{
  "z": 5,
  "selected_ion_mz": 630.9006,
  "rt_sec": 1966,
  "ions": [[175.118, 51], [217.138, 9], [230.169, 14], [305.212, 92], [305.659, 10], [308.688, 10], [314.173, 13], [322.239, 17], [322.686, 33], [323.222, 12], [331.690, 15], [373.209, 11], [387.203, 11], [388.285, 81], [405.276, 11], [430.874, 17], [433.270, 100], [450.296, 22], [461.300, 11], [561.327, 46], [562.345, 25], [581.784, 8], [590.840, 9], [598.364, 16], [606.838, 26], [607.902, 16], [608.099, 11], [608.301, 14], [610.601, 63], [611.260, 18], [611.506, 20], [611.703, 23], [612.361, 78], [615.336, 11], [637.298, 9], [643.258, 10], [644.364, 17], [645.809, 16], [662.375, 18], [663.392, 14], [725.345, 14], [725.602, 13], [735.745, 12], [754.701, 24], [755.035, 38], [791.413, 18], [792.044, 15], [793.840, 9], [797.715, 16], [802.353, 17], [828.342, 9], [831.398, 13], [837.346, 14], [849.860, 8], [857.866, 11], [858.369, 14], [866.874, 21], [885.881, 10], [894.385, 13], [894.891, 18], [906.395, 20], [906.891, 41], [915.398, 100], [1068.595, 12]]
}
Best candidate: [+304.2071]-QQTEK[+304.2071]PES[+79.9663]EDEWERTERER - high, 95%
Chemical formula: C116[13C]14H207N34[15N]4O50P; Theoretical neutral mass: 3149.4912 Da; Mass error: -7.8 ppm; Source protein: Pre-mRNA-splicing factor ATP-dependent RNA helicase DHX16 (DHX16, O60231); Position in protein: 153-171; Organism: Homo sapiens; Neutral mass: 3149.467 Da; Order taken from the database: P6-D10, E11-E18
Interpreted peaks:
- 175.118: y1
- 645.809: y9++
- 430.874: y9+++
- 643.258: y14+++
- 433.270: b1
- 561.327: b2
- 662.375: b3
- 791.413: b4
- 612.361: b5++
- 637.298: y9-NH3++
- 802.353: y12-H3PO4++
- 866.874: y13-H3PO4++
- 915.398: y14-H3PO4++
- 644.364: b3-H2O
- 405.276: a1
- 663.392: internal-TEK[+304.2071]
- 305.212: whole tag

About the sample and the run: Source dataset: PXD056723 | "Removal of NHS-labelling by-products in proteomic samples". The study covers Homo sapiens and Bos taurus. Conditions of this sample: strain: Expi293; material: cell line tryptic peptides; treatment: pooled quench conditions; extract: phosphopeptide enriched (Zr IMAC); pooled channels: Tris, hydroxylamine, methylamine quench. The enzyme used for digestion was trypsin. Note that the data were acquired on Orbitrap Ascend with HCD fragmentation.